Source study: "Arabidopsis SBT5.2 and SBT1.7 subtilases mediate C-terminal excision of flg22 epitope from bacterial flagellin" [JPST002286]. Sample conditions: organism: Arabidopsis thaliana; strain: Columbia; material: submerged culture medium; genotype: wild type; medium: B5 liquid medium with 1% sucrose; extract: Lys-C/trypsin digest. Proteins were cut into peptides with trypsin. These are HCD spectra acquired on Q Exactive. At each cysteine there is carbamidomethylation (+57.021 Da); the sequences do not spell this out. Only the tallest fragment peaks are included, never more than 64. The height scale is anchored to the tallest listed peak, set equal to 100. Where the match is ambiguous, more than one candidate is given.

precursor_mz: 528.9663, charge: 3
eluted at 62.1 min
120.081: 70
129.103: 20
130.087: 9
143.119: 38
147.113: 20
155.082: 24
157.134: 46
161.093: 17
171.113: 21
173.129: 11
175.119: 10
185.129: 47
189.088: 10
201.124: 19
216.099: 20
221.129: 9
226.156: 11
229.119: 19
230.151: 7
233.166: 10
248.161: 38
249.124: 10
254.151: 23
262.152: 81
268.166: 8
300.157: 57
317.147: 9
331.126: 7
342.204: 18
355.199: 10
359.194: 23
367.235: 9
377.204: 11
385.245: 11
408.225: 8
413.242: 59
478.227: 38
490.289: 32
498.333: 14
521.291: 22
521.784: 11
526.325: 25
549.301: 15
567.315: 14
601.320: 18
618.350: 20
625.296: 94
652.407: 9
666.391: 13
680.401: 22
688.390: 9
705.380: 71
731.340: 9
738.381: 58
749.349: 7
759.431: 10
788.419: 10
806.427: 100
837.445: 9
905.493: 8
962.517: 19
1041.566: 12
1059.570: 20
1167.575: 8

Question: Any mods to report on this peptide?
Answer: No reportable modification.

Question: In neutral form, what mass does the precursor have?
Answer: Result 1583.877 Da; calc: (m/z − 1.00728) × 3.

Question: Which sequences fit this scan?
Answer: IALDLPGVTSQLETK (0.98)

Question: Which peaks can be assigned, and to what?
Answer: 129.103 (y1-H2O+) | 130.087 (y1-NH3+) | 147.113 (y1+) | 155.082 (internal-PG) | 157.134 (a2+) | 161.093 (internal-TS-CO) | 173.129 (internal-VT-CO) | 185.129 (b2+) | 189.088 (internal-TS) | 201.124 (internal-VT) | 216.099 (internal-SQ) | 229.119 (internal-LD) | 230.151 (y2-H2O+) | 248.161 (y2+) | 254.151 (internal-PGV) | 268.166 (internal-LPG) | 300.157 (internal-ALD) | 317.147 (internal-TSQ) | 342.204 (internal-LDL) | 355.199 (internal-PGVT) | 359.194 (y3-H2O+) | 367.235 (internal-LPGV) | 377.204 (y3+) | 385.245 (a4+) | 413.242 (b4+) | 490.289 (y4+) | 498.333 (a5+) | 526.325 (b5+) | 601.320 (y5-NH3+) | 618.350 (y5+) | 652.407 (a7+) | 680.401 (b7+) | 705.380 (y6+) | 788.419 (y7-H2O+) | 806.427 (y7+) | 905.493 (y8+) | 962.517 (y9+) | 1041.566 (y10-H2O+) | 1059.570 (y10+)
Likely interfering peptide: GLFTSDQVLFTDSR [z=3] - 171.113 (b2+) | 175.119 (y1+) | 262.152 (y2+) | 478.227 (y4+) | 625.296 (y5+) | 738.381 (y6+) | 749.349 (b7+) | 837.445 (y7+) | 1167.575 (y10+)